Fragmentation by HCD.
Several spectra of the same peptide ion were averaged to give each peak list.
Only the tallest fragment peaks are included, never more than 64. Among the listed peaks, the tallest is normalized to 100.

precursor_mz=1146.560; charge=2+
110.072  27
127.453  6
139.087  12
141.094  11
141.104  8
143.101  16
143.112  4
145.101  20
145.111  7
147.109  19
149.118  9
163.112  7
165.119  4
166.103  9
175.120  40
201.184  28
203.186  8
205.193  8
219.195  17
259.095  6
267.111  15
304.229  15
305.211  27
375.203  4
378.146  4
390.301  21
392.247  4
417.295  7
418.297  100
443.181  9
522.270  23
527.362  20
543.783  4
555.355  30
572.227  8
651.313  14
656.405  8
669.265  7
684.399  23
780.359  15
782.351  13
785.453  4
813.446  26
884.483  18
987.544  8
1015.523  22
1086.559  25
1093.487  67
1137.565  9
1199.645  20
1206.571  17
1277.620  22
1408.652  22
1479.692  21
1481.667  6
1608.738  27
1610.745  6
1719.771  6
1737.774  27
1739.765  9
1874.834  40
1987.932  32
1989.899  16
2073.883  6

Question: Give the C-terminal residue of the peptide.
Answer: Arginine, R.

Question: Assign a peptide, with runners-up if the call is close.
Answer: (itraq8)-LHEEAMALPSEEEFAER
Match confidence: very strong, 99%

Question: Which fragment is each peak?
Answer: y1 = 175.12 | y3 = 375.20 | y4 = 522.27 | y5 = 651.31 | y6 = 780.36 | y9 = 1093.49 | y10 = 1206.57 | y11 = 1277.62 | y12 = 1408.65 | y13 = 1479.69 | y14 = 1608.74 | y15 = 1737.77 | y16 = 1874.83 | b1 = 418.30 | b2 = 555.36 | b3 = 684.40 | b4 = 813.45 | b5 = 884.48 | b6 = 1015.52 | b7 = 1086.56 | b8 = 1199.65 | y15-H2O = 1719.77 | a1 = 390.30 | a2 = 527.36 | a3 = 656.41 | a4 = 785.45 | parent-H2O++ = 1137.57 | int. EE = 259.10 | int. HE = 267.11 | int. PSEE = 443.18 | int. PSEEE = 572.23 | immonium H = 110.07 | tag ion = 305.21